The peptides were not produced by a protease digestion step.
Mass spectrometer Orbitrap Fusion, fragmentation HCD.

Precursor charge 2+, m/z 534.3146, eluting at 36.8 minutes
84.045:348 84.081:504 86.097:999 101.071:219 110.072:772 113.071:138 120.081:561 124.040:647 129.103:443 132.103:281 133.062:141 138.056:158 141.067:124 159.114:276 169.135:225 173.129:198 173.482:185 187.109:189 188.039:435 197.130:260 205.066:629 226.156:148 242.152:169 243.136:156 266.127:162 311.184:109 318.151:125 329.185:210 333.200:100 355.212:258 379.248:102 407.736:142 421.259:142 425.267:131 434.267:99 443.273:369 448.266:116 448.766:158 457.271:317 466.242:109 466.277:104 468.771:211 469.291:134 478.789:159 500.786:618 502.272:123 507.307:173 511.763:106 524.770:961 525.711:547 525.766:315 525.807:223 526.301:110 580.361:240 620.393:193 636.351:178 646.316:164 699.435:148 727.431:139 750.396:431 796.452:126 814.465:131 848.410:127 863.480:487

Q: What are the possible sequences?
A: KLHQITSQL (confidence 98%)

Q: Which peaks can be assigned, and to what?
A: 84.045 [Q-NH3 immonium], 84.081 [K-NH3 immonium], 86.097 [L/I immonium], 101.071 [Q immonium], 110.072 [H immonium], 132.103 [y1], 242.152 [y2-H2O], 243.136 [y2-NH3], 329.185 [y3-H2O], 379.248 [b3], 468.771 [b8^2+], 507.307 [b4], 525.807 [parent-NH3^2+], 620.393 [b5]

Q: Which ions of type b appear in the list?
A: b3, b4, b5 and b8.